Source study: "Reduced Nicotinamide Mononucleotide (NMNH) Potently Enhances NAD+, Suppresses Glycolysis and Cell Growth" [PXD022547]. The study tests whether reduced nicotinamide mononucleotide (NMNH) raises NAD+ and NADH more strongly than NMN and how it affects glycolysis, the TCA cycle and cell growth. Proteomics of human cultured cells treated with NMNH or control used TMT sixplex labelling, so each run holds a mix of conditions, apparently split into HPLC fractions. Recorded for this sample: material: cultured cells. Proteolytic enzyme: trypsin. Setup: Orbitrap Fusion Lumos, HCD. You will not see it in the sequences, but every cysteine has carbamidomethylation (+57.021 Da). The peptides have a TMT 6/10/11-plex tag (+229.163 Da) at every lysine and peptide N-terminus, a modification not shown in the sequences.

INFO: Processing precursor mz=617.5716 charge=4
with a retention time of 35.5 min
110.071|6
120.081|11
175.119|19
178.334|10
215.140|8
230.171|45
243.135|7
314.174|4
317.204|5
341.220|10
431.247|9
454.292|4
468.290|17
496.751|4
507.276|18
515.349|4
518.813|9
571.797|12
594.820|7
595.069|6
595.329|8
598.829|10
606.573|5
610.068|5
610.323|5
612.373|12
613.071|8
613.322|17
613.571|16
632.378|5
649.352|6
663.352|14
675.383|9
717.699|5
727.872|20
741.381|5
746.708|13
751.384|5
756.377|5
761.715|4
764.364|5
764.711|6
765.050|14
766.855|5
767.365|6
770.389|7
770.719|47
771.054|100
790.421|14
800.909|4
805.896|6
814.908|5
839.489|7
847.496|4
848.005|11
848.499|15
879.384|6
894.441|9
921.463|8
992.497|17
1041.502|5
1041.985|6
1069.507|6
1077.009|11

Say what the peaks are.
  175.119 y(1) +R
  507.276 y(6)++
  571.797 y(7)++ +E
  766.855 y(10)++ +TCE
  717.699 y(13)+++ +NFK
  317.204 b(1) +S
  431.247 b(2) +N
  468.290 b(4)++ +FK
  518.813 b(5)++ +T
  598.829 b(6)++ +C
  663.352 b(7)++ +E
  727.872 b(8)++ +E
  814.908 b(10)++ +SS
  515.349 y(2)-NH3
  675.383 y(3)-NH3
  805.896 b(10)-H2O++
  613.071 precursor-H2O++++
  613.322 precursor-NH3++++
  120.081 imm F
  230.171 whole tag
  613.571 precursor-NH3++++ isotope

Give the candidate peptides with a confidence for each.
SNFKTCEESSFCKR (confidence 99%)